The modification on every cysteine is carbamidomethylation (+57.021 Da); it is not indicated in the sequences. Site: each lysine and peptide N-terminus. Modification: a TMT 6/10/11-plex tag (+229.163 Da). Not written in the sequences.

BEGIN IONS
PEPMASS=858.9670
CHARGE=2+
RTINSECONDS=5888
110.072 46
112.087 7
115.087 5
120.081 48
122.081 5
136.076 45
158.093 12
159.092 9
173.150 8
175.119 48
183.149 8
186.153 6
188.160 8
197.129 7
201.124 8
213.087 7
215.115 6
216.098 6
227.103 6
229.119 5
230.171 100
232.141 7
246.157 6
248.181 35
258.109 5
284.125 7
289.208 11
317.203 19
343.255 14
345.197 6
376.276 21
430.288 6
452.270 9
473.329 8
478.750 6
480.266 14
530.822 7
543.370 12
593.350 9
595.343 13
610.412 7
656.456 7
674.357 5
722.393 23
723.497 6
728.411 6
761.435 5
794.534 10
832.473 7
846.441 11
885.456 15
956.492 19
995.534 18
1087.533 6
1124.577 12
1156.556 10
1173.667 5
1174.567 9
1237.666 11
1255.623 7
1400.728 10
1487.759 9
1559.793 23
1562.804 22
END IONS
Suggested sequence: SYLEYAMSVIVGR
Match confidence: 0.99
PTMs: only the fixed ones | Mass error: +4.4 ppm | Explained intensity: 50% | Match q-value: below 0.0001
Ion assignments: 230.171 (cleaved tag) | 175.119 (y1) | 136.076 (Imm-Y) | 722.393 (b4) | 956.492 (b6) | 317.203 (b1) | 995.534 (y9) | 885.456 (b5) | 480.266 (b2) | 158.093 (y1-NH3) | 1124.577 (y10) | 1237.666 (y11) | 289.208 (a1) | 1156.556 (b8-H2O) | 1400.728 (y12) | 593.350 (b3) | 452.270 (a2) | 1174.567 (b8) | 112.087 (Imm-R-NH3) | 232.141 (y2) | 832.473 (y8) | 1255.623 (b9-H2O) | 1087.533 (b7) | 215.115 (y2-NH3) | 761.435 (y7)

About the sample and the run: The analysed material came from Synechococcus elongatus PCC 7942 = FACHB-805. Sample details: strain: PCC 7942; method: TMT labelling, nanoLC-MS/MS Q Exactive HF-X, HCD DDA; mixed conditions: uninduced, 2 h induced, 4 h induced degron system (3 replicates each). Proteins were proteolysed with trypsin.